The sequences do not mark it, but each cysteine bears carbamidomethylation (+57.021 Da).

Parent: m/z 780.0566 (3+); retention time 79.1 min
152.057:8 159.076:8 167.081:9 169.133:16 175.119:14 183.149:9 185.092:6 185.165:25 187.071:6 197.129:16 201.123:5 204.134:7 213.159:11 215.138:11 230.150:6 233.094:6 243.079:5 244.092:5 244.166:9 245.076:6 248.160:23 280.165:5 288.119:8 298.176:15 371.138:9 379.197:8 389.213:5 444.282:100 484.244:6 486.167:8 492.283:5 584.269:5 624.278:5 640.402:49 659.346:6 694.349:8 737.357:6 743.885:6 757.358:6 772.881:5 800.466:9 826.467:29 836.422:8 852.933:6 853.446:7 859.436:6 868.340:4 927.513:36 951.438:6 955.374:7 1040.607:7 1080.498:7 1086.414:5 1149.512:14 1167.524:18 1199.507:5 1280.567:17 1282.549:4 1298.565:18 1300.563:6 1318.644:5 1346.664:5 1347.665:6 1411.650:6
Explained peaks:
ion	m/z
y2+	248.160
y4+	444.282
y6+	640.402
y8+	826.467
y9+	927.513
b2+	213.159
b7+	737.357
b8+	836.422
b10+	1080.498
b11+	1167.524
b11++	584.269
b12+	1298.565
b13+	1411.650
y2-H2O+	230.150
b11-H2O+	1149.512
b12-H2O+	1280.567
a2+	185.165
int. TG	159.076
int. PV-CO	169.133
int. GE	187.071
int. PV	197.129
int. VT	201.123
int. IT	215.138
int. DE	245.076
int. PVT-H2O	280.165
int. TGE	288.119
int. PVT	298.176
Best candidate: VLDGQSHVDESMITGEPVPVTK
ID confidence: confident
Close rivals: n/a
Modifications: none | Elemental formula: C100H164N26O36S | Precursor error: -1.8 ppm | Matched intensity: 66% | Bonds covered: 11 of 21 | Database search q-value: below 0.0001 | Species: Ruegeria pomeroyi | Measured neutral mass: 2337.148 Da | Residues the ladder does not order: V1-L2, D3-H7, D9-E10, G15-E16, P17-V18, P19-V20, T21-K22

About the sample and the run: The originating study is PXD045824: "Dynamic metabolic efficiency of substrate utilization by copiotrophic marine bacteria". Organisms in this study: Alteromonas macleodii and Ruegeria pomeroyi DSS-3. Conditions of this sample: strain: DSS-3; material: cells; medium: glucose + acetate. Protease used: trypsin. The mass spectrometer used for acquisition was Orbitrap Fusion.